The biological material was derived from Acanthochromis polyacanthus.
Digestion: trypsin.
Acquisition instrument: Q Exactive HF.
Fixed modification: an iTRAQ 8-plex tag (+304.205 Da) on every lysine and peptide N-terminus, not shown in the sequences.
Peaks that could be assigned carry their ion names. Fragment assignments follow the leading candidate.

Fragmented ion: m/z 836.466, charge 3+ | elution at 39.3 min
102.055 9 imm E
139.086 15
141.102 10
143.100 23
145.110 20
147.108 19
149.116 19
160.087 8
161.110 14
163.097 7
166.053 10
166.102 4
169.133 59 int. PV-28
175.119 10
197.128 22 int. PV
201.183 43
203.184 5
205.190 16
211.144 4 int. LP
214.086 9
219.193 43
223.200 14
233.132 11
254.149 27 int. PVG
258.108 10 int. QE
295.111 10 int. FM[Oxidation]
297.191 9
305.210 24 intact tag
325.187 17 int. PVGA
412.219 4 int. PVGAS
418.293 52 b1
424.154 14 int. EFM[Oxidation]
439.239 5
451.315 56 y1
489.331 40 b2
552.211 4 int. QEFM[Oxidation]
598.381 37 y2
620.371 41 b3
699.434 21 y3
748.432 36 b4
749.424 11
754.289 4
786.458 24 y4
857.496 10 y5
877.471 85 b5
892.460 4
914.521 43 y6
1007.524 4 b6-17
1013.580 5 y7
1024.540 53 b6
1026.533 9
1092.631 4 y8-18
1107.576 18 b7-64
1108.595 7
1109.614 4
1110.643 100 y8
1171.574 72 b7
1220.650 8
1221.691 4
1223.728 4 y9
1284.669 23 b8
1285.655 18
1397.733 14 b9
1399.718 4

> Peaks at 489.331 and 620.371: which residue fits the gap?
The residue matching the gap of 131.040 is methionine (M), residue mass 131.040.

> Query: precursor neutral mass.
Computed: 2506.376 Da. Method: (m/z − 1.00728) × 3.

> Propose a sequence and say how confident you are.
LAMQEFM[Oxidation]ILPVGASTFK 99%

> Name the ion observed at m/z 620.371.
m/z 620.371 is b3: the first 3 residues (LAM), charge 1+.